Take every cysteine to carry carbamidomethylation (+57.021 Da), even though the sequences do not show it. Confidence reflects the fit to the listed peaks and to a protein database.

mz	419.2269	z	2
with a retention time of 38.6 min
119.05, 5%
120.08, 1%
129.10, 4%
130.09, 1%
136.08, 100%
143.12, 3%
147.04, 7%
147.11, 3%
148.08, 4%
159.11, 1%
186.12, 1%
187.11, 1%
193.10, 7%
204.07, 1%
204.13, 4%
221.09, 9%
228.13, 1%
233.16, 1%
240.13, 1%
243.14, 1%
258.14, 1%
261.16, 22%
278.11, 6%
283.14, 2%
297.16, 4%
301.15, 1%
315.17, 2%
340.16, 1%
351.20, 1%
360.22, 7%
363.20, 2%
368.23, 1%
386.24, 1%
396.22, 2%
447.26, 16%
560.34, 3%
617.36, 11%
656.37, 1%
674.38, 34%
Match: YGGISVGGK
Estimated probability: 0.99
Could also be: none found
Modified residues: none | Formula: C37H60N10O12 | Share of listed intensity explained: 86% | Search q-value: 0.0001 | Source protein: Retinal-specific phospholipid-transporting ATPase ABCA4 (ABCA4, F1MWM0) | Location: 1555-1563 | Species: Bos taurus | Precursor neutral mass: 836.439 Da
Peak annotations:
- 129.10: y1-H2O
- 130.09: y1-NH3
- 136.08: imm(Y)
- 147.11: y1
- 186.12: y2-H2O
- 187.11: y2-NH3
- 193.10: a2
- 204.13: y2
- 221.09: b2
- 228.13: int. GGI
- 240.13: int. GIS-H2O
- 243.14: y3-H2O
- 258.14: int. GIS
- 261.16: y3
- 278.11: b3
- 301.15: int. SVGG
- 315.17: int. GGIS
- 360.22: y4
- 447.26: y5
- 560.34: y6
- 617.36: y7
- 656.37: y8-H2O
- 674.38: y8

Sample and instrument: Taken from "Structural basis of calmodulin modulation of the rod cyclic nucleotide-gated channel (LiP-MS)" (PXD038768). The material is from Bos taurus. Conditions of this sample: material: rod outer segment membranes. Digestion was done with trypsin. These are HCD spectra acquired on Orbitrap Exploris 480.